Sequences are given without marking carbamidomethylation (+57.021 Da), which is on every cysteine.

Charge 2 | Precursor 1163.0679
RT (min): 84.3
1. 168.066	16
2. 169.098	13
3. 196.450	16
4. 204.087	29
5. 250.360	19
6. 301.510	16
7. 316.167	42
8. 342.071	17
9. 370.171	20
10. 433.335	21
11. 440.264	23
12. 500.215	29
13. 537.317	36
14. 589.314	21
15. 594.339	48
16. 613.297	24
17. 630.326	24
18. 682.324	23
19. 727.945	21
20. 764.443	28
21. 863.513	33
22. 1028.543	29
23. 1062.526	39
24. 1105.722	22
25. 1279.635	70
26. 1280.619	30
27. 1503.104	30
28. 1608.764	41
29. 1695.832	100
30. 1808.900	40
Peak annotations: 440.264 = y4, 537.317 = y5, 594.339 = y6, 764.443 = y8, 863.513 = y9, 1279.635 = y13, 1695.832 = y17, 1808.900 = y18, 1062.526 = y21^2+, 370.171 = b4, 630.326 = b6, 500.215 = b5-NH3, 613.297 = b6-NH3, 169.098 = PA internal, 316.167 = PAF internal
First choice: NSPAFLSTDLGDEDVGLGPPAPR
Est. probability: 99%
Modifications: none
Mass error: -3.1 ppm
Share of listed intensity explained: 62%
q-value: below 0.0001
Protein match: SH3 and multiple ankyrin repeat domains protein 2 (Shank2, Q80Z38)
Position in protein: 723-745
Taxon: Mus musculus

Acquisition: Organism: Mus musculus. Recorded for this sample: material: brain tryptic digest; dose: 100 ng peptide injected. Digest: trypsin. Instrument: Q Exactive, HCD.